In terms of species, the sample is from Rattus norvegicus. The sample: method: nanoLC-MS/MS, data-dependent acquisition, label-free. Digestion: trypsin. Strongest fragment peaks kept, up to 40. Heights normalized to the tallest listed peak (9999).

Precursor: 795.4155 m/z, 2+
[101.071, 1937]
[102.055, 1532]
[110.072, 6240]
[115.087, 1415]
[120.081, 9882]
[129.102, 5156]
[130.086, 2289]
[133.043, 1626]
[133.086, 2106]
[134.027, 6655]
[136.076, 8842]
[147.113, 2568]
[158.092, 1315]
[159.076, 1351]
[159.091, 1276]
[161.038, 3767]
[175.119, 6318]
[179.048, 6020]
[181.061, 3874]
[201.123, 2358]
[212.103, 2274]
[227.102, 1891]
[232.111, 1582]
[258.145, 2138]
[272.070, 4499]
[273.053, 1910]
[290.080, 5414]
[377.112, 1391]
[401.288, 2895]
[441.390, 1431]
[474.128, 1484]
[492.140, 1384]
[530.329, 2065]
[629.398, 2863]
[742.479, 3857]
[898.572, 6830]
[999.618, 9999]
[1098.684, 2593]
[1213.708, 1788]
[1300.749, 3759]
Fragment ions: 102.055 is E immonium; 133.043 is a1; 158.092 is y1-NH3; 159.076 is internal-TG; 175.119 is y1; 201.123 is internal-VT; 258.145 is internal-VTG; 272.070 is b2-H2O; 273.053 is b2-NH3; 290.080 is b2; 377.112 is b3; 401.288 is y3; 474.128 is b4-H2O; 492.140 is b4; 530.329 is y4; 629.398 is y5; 742.479 is y6; 898.572 is y8; 999.618 is y9; 1098.684 is y10; 1213.708 is y11; 1300.749 is y12
Likeliest peptide: C[Carbamidomethyl]Q[Deamidated]SDVTGVIVELLR
P(correct): 99%
Modifications: carbamidomethylation on C1 and deamidation on Q2 | Formula: C67H116N18O24S | Calculated mass: 1588.8131 Da | Precursor error: +2.1 ppm | Backbone bonds with an ion: 10 of 13 | Protein match: Alpha-1-B glycoprotein like 1 (A1bgl1, F1LYQ4) | Species: Rattus norvegicus | Observed mass: 1588.816 Da | Residues the ladder does not order: C1-Q2, G7-V8